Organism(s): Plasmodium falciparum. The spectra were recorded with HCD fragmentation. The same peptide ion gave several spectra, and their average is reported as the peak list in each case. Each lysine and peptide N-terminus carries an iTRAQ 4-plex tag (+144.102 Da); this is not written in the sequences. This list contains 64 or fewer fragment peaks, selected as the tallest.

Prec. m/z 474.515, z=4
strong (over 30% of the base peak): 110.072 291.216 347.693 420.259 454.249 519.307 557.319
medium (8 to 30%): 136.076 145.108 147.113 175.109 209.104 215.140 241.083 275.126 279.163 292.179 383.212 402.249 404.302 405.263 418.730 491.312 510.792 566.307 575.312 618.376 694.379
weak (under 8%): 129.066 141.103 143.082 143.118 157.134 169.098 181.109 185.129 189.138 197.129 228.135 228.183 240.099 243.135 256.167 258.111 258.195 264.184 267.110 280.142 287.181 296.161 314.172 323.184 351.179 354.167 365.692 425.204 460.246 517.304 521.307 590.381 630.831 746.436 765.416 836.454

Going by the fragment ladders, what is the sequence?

At charge 4+, a precursor m/z of 474.515 gives a neutral mass of 1894.031 Da.

From the C-terminus, the y series, with water plus one proton (19.018) as its origin:
y1 291.216: +272.198 = K(+144.10)
y2 420.259: +129.043 = E
y3 557.319: +137.060 = H
y4 694.379: +137.060 = H
y5 765.416: +71.037 = A
y6 836.454: +71.038 = A
Beyond the last y ion, up to the whole peptide (MH+): 1058.58 = a gap that this step does not resolve

b series, read from the N-terminus, beginning at a proton (1.007):
b1 292.179: +291.172 = F with the terminal +144.10
b2 405.263: +113.084 = L/I
b3 519.307: +114.044 = N
b4 618.376: +99.069 = V
b5 746.436: +128.060 = Q

Across the two ladders, b 746.436 to the complement of y 836.454: 313.16 = a gap that this step does not resolve

So far the sequence reads FLNVQ{313.16}AAHHEK, with masses in place of the unread parts. Any L could be I.

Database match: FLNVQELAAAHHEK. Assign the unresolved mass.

ELA accounts for the 313.16 gap (calc. 313.164).
Total: 1894.030 Da calculated, 1894.031 Da from the precursor.

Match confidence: very high
What each peak is: 291.216: y(1)+, 420.259: y(2)+, 557.319: y(3)+, 279.163: y(3)++, 694.379: y(4)+, 347.693: y(4)++, 765.416: y(5)+, 383.212: y(5)++, 836.454: y(6)+, 418.730: y(6)++, 454.249: y(7)++, 510.792: y(8)++, 575.312: y(9)++, 292.179: b(1)+, 405.263: b(2)+, 519.307: b(3)+, 618.376: b(4)+, 746.436: b(5)+, 402.249: y(2)-H2O+, 566.307: y(9)-H2O++, 630.831: y(10)-NH3++, 264.184: a(1)+, 491.312: a(3)+, 590.381: a(4)+, 143.082: internal AA, 157.134: internal LA-CO, 181.109: internal AH-CO, 185.129: internal LA, 209.104: internal AH, 215.140: internal EL-CO, 228.135: internal LN, 240.099: internal QE-H2O, 243.135: internal EL, 256.167: internal LAA, 258.111: internal QE, 267.110: internal HE, 275.126: internal HH, 280.142: internal AAH, 296.161: internal ELA-H2O, 314.172: internal ELA, 351.179: internal AAAH, 110.072: imm H, 145.108: cleaved tag